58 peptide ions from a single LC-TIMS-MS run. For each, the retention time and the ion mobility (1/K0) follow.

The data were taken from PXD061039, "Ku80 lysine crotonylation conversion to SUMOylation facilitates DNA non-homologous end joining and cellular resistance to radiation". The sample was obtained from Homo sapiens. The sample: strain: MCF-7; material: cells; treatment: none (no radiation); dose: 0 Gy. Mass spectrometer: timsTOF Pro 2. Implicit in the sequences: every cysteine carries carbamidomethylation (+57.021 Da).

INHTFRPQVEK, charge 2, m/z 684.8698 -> 1/K0 1.014, RT 6.2 min
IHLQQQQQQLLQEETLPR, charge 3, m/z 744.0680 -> 1/K0 0.924, RT 36.2 min
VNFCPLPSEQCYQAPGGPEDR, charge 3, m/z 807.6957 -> 1/K0 0.923, RT 44.3 min
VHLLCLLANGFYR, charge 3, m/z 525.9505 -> 1/K0 0.835, RT 63.2 min
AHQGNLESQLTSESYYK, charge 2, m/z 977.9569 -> 1/K0 1.152, RT 25.7 min
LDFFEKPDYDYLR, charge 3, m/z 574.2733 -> 1/K0 0.823, RT 55.0 min
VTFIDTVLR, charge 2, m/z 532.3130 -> 1/K0 0.868, RT 53.4 min
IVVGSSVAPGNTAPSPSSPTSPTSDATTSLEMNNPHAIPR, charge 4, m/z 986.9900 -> 1/K0 1.075, RT 45.1 min
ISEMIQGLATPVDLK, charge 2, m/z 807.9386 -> 1/K0 1.075, RT 58.3 min
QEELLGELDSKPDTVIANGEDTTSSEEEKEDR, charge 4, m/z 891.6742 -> 1/K0 1.123, RT 44.1 min
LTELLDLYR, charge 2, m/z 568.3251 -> 1/K0 0.915, RT 54.6 min
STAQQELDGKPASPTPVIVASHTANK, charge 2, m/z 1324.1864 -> 1/K0 1.313, RT 21.3 min
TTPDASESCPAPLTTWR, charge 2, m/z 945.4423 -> 1/K0 1.128, RT 36.5 min
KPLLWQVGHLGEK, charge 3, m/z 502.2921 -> 1/K0 0.835, RT 29.6 min
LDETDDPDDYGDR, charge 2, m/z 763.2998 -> 1/K0 0.994, RT 13.9 min
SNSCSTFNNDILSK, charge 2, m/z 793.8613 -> 1/K0 1.045, RT 25.5 min
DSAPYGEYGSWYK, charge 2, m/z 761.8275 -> 1/K0 1.018, RT 38.8 min
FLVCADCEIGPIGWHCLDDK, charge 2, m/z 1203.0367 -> 1/K0 1.325, RT 64.0 min
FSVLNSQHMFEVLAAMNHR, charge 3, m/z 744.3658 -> 1/K0 1.033, RT 66.6 min
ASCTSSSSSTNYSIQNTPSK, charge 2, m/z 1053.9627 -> 1/K0 1.173, RT 9.8 min
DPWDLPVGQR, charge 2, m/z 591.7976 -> 1/K0 0.895, RT 45.1 min
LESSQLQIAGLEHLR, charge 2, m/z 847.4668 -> 1/K0 1.133, RT 43.1 min
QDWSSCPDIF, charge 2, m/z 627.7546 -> 1/K0 0.916, RT 59.9 min
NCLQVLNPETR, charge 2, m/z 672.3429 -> 1/K0 0.934, RT 26.8 min
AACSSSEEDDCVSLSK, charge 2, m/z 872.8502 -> 1/K0 1.072, RT 10.8 min
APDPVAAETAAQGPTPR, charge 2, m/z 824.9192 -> 1/K0 1.105, RT 20.7 min
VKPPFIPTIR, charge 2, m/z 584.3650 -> 1/K0 0.924, RT 35.8 min
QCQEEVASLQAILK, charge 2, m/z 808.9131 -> 1/K0 1.078, RT 52.0 min
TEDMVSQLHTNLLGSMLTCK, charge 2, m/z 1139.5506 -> 1/K0 1.280, RT 65.4 min
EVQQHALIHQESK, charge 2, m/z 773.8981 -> 1/K0 1.050, RT 3.8 min
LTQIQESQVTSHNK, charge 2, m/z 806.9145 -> 1/K0 1.110, RT 7.5 min
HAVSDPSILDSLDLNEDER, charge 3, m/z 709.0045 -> 1/K0 1.023, RT 52.3 min
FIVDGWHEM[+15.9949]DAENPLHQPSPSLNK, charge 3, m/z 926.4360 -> 1/K0 1.029, RT 45.2 min
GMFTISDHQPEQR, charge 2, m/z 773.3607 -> 1/K0 1.047, RT 19.8 min
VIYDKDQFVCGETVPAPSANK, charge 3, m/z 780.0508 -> 1/K0 0.924, RT 33.1 min
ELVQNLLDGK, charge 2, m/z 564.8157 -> 1/K0 0.922, RT 41.5 min
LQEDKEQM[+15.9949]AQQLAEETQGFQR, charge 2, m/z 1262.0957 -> 1/K0 1.302, RT 28.8 min
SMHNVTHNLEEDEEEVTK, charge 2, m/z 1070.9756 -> 1/K0 1.198, RT 19.5 min
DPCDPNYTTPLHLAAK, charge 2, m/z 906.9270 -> 1/K0 1.128, RT 33.7 min
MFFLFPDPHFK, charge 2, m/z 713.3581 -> 1/K0 1.029, RT 72.5 min
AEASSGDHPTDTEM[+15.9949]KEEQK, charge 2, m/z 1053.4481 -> 1/K0 1.154, RT 4.4 min
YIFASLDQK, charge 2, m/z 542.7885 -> 1/K0 0.897, RT 34.9 min
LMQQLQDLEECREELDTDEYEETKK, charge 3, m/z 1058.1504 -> 1/K0 1.098, RT 46.8 min
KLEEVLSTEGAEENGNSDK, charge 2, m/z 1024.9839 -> 1/K0 1.148, RT 16.7 min
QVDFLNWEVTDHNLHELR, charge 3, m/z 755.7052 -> 1/K0 0.972, RT 55.6 min
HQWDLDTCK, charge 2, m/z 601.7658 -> 1/K0 0.931, RT 11.1 min
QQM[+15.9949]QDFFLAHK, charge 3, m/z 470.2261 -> 1/K0 0.773, RT 20.1 min
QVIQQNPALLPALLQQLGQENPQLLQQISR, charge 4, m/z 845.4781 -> 1/K0 1.065, RT 86.2 min
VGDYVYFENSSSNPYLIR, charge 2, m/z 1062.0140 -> 1/K0 1.229, RT 57.1 min
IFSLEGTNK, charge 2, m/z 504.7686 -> 1/K0 0.835, RT 31.0 min
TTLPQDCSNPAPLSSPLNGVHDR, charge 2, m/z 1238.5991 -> 1/K0 1.324, RT 35.2 min
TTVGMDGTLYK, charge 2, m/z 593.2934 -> 1/K0 0.914, RT 23.1 min
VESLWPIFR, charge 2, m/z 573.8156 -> 1/K0 0.891, RT 67.4 min
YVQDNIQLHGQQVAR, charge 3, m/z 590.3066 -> 1/K0 0.883, RT 16.0 min
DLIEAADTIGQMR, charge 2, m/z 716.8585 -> 1/K0 1.010, RT 56.0 min
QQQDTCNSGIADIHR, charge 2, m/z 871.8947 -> 1/K0 1.091, RT 8.7 min
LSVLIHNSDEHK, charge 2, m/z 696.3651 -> 1/K0 1.019, RT 8.3 min
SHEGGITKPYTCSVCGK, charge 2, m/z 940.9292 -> 1/K0 1.124, RT 7.1 min